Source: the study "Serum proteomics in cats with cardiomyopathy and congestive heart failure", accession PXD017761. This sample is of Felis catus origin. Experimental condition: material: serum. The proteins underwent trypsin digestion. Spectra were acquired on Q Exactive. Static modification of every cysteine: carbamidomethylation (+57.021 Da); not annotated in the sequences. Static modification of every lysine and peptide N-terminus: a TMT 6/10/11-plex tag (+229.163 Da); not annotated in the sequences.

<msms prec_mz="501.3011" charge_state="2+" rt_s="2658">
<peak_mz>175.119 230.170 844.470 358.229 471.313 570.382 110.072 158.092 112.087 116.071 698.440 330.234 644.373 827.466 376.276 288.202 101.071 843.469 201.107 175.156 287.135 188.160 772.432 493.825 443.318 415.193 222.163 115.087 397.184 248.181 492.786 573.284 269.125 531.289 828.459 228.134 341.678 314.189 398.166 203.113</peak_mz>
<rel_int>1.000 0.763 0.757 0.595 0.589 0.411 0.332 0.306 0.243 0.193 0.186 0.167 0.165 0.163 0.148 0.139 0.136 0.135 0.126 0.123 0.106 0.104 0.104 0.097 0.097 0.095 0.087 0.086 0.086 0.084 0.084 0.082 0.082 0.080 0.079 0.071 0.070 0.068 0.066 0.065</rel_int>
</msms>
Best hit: GALQVER (85%); or GALVQER (5%)
Modifications: only the fixed ones; Monoisotopic mass: 1000.5868 Da; Mass error: +0.8 ppm; Matched intensity: 55%; Cleavages seen: 4 of 6; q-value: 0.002; Protein match: Mannan binding lectin serine peptidase 1 (MASP1, A0ABI7ZWP4); Protein positions: 722-728; Organism: Felis catus; Precursor neutral mass: 1000.588 Da; Peptide ends: one end was not made by the enzyme; Stretches of unproven order: G1-A2, Q4-V5
Matched peaks (first sequence): imm(Q) (101.07) | imm(R-NH3) (112.09) | y1-NH3 (158.09) | y1 (175.12) | internal QV (228.13) | tag ion (230.17) | y2-NH3 (287.14) | a2 (330.23) | b2 (358.23) | a3 (443.32) | b3 (471.31) | parent-NH3²⁺ (492.79) | y4 (531.29) | y5 (644.37) | b5 (698.44)